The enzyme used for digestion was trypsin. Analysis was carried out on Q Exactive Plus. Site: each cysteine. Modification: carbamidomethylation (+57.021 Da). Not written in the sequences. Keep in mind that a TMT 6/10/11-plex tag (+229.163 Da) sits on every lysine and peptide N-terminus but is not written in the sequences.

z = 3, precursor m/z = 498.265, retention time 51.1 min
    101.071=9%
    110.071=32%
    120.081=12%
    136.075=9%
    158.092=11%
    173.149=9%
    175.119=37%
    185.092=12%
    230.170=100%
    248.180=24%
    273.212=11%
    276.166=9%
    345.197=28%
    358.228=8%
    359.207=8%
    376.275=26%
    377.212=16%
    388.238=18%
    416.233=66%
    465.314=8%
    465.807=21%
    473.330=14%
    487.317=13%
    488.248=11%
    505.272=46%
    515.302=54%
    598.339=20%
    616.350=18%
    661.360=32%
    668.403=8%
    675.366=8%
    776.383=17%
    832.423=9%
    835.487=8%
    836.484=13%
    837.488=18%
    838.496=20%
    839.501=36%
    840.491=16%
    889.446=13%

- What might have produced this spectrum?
    DAVTTDGVQTTR, near certain, 99%

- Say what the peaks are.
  [(101.07, "imm(Q)"), (158.09, "y1-NH3"), (175.12, "y1"), (230.17, "intact tag"), (276.17, "y2"), (345.20, "b1"), (359.21, "y3-H2O"), (377.21, "y3"), (388.24, "a2"), (416.23, "b2"), (488.25, "y4-NH3"), (505.27, "y4"), (515.30, "b3"), (598.34, "b4-H2O"), (616.35, "b4"), (661.36, "y6"), (776.38, "y7"), (832.42, "b6"), (889.45, "b7")]

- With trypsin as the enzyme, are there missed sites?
  Count: 0.

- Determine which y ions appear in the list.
  y1, y2, y3, y4, y6 and y7.